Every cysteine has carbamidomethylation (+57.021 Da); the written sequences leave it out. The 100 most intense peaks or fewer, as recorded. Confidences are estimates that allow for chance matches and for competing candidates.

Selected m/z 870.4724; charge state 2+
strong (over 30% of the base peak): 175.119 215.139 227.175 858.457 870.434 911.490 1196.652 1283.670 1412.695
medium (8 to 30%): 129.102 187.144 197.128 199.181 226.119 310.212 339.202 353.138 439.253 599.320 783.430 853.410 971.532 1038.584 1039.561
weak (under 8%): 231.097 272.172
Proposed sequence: LLTESPQLPILECAR, 99%
Modified residues: only the fixed ones
Elemental formula: C76H130N20O24S
Precursor error: +0.9 ppm
Explained intensity: 72%
Bond coverage: 7 of 14
Source protein: Lrp/AsnC family transcriptional regulator (NMQ05_12720, A0ACD4B3A3)
Neutral mass: 1738.930 Da
Annotated peaks:
- 175.119: y1
- 187.144: internal LT-CO
- 197.128: internal LT-H2O
- 199.181: a2
- 215.139: internal LT
- 226.119: internal PQ
- 227.175: b2
- 231.097: internal TE
- 310.212: b3-H2O
- 339.202: internal PQL
- 439.253: b4-H2O
- 858.457: y7
- 971.532: y8
- 1196.652: y10
- 1283.670: y11
- 1412.695: y12

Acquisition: Organism(s): Microbacterium sp. The study examines the proteome of Microbacterium sp. HG3 exposed to 10 µM uranyl nitrate compared with unexposed control cultures. Samples were taken 30 min, 4 h and 24 h after exposure, and spectra were searched against a protein database derived from the strain's complete genome. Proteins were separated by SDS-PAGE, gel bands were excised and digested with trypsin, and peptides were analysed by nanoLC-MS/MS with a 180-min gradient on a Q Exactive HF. The protein sample was treated with trypsin for digestion. The spectra were recorded on Q Exactive HF.